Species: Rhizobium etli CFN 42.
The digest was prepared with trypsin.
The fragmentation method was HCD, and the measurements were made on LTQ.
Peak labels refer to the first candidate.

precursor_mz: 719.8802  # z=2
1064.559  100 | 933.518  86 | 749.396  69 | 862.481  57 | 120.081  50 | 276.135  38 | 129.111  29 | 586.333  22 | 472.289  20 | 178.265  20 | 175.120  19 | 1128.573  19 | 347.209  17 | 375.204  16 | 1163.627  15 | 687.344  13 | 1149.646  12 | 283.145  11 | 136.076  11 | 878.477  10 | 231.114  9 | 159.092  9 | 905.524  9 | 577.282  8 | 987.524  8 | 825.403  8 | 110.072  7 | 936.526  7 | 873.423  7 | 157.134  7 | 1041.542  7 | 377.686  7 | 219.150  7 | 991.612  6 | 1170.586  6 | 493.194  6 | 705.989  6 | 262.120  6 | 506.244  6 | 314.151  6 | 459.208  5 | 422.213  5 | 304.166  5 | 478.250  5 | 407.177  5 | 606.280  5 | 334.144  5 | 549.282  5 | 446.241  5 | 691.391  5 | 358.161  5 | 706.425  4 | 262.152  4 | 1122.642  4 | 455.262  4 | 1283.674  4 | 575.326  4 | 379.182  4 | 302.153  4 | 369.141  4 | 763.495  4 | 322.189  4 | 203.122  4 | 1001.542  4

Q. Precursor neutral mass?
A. Computed: 1437.746 Da. Method: (m/z − 1.00728) × 2.

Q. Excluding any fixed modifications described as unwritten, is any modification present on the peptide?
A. No, none to report.

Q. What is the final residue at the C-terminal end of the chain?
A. Arginine, written R.

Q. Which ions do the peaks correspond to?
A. 175.12 is y1 +R; 262.15 is y2 +S; 472.29 is y4 +PI; 586.33 is y5 +N; 749.40 is y6 +Y; 862.48 is y7 +L; 933.52 is y8 +A; 1064.56 is y9 +M; 1163.63 is y10 +V; 276.14 is b3 +AGF; 375.20 is b4 +V; 506.24 is b5 +M; 577.28 is b6 +A; 455.26 is y4-NH3; 347.21 is a4; 478.25 is a5; 302.15 is int VMA; 304.17 is int GFV; 120.08 is immonium F; 136.08 is immonium Y

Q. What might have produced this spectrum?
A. AGFVMALYNPISR (99%)

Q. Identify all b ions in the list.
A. b3, b4, b5 and b6.